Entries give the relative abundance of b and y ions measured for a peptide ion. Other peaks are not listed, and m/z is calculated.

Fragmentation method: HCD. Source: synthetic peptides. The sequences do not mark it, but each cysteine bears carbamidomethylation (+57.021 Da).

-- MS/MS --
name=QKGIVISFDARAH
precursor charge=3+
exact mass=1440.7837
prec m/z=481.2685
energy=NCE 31
ProductMz;Relative intensity;Ion
156.0768;18.01;y1
227.1139;4.00;y2
227.6297;26.00;y4++
257.1608;1.00;b2
263.6710;1.00;b5++
285.1432;6.00;y5++
314.1823;2.00;b3
358.6774;23.00;y6++
383.2150;4.00;y3
402.1934;32.01;y7++
427.2664;4.00;b4
454.2521;58.01;y4
458.7354;14.00;y8++
526.3348;12.00;b5
569.2791;71.00;y5
593.3224;6.00;y11++
639.4188;2.00;b6
643.8644;1.00;b12++
657.3699;3.00;y12++
716.3475;47.00;y6
726.4509;2.00;b7
803.3795;100.00;y7
916.4636;18.99;y8
1015.5320;3.00;y9

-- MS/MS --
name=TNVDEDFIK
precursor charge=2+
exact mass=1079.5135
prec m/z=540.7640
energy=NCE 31
ProductMz;Relative intensity;Ion
147.1128;18.99;y1
216.0979;100.00;b2
260.1969;14.00;y2
315.1663;6.00;b3
407.2653;15.00;y3
433.2187;2.00;y7++
522.2922;14.00;y4
651.3348;34.01;y5
766.3618;66.02;y6
865.4302;54.98;y7
979.4731;7.00;y8

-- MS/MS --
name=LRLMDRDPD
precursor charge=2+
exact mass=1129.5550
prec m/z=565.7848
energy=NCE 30
ProductMz;Relative intensity;Ion
231.0975;10.00;y2
270.1924;3.00;b2
346.1245;1.00;y3
393.2262;4.00;b6++
450.7396;100.00;b7++
499.2660;3.00;b8++
502.2256;10.00;y4
509.2427;2.00;y8++
617.2526;2.00;y5
629.3439;10.00;b5
748.2930;3.00;y6
785.4451;2.00;b6
861.3771;7.00;y7

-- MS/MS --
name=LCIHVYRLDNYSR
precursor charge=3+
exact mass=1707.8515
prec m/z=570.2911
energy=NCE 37
ProductMz;Relative intensity;Ion
175.1190;22.00;y1
262.1510;3.00;y2
274.1220;33.01;b2
387.2061;1.00;b3
425.2143;3.00;y3
462.2383;4.00;y7++
471.7525;2.00;b7++
524.2650;3.00;b4
528.2946;2.00;b8++
539.2573;37.99;y4
543.7700;35.01;y8++
585.8080;2.00;b9++
593.3042;62.01;y9++
623.3334;2.00;b5
642.8295;2.00;b10++
654.2842;6.00;y5
661.8336;100.00;y10++
718.3757;64.01;y11++
767.3682;11.00;y6
798.3910;50.00;y12++

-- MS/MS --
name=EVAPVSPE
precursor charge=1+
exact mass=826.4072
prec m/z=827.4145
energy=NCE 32
ProductMz;Relative intensity;Ion
148.0604;3.00;y1
229.1183;9.00;b2
245.1132;100.00;y2
300.1554;12.00;b3
332.1452;87.99;y3
397.2082;9.00;b4
431.2137;1.00;y4
496.2766;7.00;b5
528.2664;58.01;y5
583.3086;8.00;b6
599.3035;14.00;y6

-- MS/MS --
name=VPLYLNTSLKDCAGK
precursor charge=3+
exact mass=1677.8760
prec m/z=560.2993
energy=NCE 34
ProductMz;Relative intensity;Ion
147.1128;11.00;y1
197.1284;15.00;b2
204.1343;14.00;y2
275.1714;6.00;y3
310.2125;3.00;b3
339.6656;3.00;y6++
396.2076;2.00;y7++
435.2020;20.00;y4
439.7237;4.00;y8++
473.2758;1.00;b4
490.2475;9.00;y9++
547.2690;27.00;y10++
550.2290;26.00;y5
603.8110;41.99;y11++
678.3239;27.00;y6
685.3427;100.00;y12++
741.8847;47.00;y13++
790.4111;15.00;y14++
791.4080;23.00;y7
878.4400;26.00;y8
979.4877;22.00;y9
1093.5306;35.01;y10
1206.6147;15.00;y11
1369.6780;5.00;y12

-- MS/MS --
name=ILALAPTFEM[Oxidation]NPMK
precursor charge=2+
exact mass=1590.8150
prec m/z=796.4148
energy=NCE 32
ProductMz;Relative intensity;Ion
147.1128;10.00;y1
227.1754;68.02;b2
278.1533;4.00;y2
298.2125;100.00;b3
375.2061;8.00;y3
411.2966;10.00;b4
482.3337;7.00;b5
489.2490;8.00;y4
555.7515;27.00;y9++
591.2701;5.00;y10++
636.2844;7.00;y5
765.3270;4.00;y6
912.3954;10.00;y7
1013.4431;11.00;y8
1110.4958;95.02;y9
1181.5330;22.00;y10
1294.6171;6.00;y11
1365.6542;10.00;y12

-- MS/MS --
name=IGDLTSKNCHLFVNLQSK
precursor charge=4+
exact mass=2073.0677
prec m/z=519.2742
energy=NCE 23
ProductMz;Relative intensity;Ion
171.1128;2.67;b2
286.1397;1.33;b3
413.8765;2.67;b11+++
462.8993;1.33;b12+++
475.2875;1.33;y4
559.2910;1.33;y14+++
563.7691;6.67;b10++
589.3304;2.67;y5
596.9857;4.00;y15+++
635.3280;13.33;y16+++
654.3351;100.00;y17+++
680.3455;1.33;y11++
688.3988;4.00;y6
693.8453;1.33;b12++
787.9090;2.67;y13++
800.4011;2.67;b14++
835.4672;6.67;y7
838.4329;2.67;y14++
948.5513;1.33;y8

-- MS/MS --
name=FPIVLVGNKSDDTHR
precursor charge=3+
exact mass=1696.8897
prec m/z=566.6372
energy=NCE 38
ProductMz;Relative intensity;Ion
175.1190;47.00;y1
207.1164;1.00;y3++
245.1284;49.00;b2
312.1779;12.00;y2
358.2125;14.00;b3
365.6594;3.00;y6++
413.2256;68.99;y3
429.7068;14.00;y7++
457.2809;11.00;b4
486.7283;10.00;y8++
515.2390;48.00;y9++
528.2525;40.99;y4
564.7733;66.99;y10++
570.3650;4.00;b5
621.3153;56.01;y11++
643.2794;35.01;y5
670.8495;62.01;y12++
727.3915;18.99;y13++
730.3115;100.00;y6
775.9179;5.00;y14++
858.4064;18.99;y7
972.4493;13.00;y8
1029.4708;68.02;y9
1128.5392;31.01;y10
1241.6233;13.00;y11
1340.6917;3.00;y12

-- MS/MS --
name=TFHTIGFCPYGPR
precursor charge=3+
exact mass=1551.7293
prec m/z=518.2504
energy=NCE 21
ProductMz;Relative intensity;Ion
295.1583;37.01;y5++
329.1932;9.00;y3
375.1736;13.00;y6++
402.7056;4.00;b7++
482.7209;18.99;b8++
492.2565;6.00;y4
589.3093;100.00;y5
600.3140;2.00;b5
612.7789;1.00;b10++
657.3355;4.00;b6
749.3399;4.00;y6
804.4039;16.00;b7
964.4346;9.00;b8

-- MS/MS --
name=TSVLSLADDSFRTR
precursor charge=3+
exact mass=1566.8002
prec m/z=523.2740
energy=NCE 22
ProductMz;Relative intensity;Ion
189.0870;20.00;b2
288.1554;13.00;b3
391.2012;2.00;y6++
401.2395;7.00;b4
448.7147;2.00;y7++
484.2332;13.00;y8++
488.2715;1.00;b5
540.7753;15.00;y9++
584.2913;81.01;y10++
640.8333;100.00;y11++
690.3675;75.00;y12++
733.8835;14.00;y13++

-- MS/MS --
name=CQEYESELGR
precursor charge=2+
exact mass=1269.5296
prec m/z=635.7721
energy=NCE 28
ProductMz;Relative intensity;Ion
175.1190;4.00;y1
232.1404;17.00;y2
289.0965;62.01;b2
345.2245;16.00;y3
418.1391;41.99;b3
474.2671;9.00;y4
555.7567;2.00;y9++
561.2991;50.00;y5
581.2025;7.00;b4
690.3417;52.00;y6
710.2450;4.00;b5
853.4050;75.98;y7
926.3196;1.00;b7
982.4476;100.00;y8
1110.5062;5.00;y9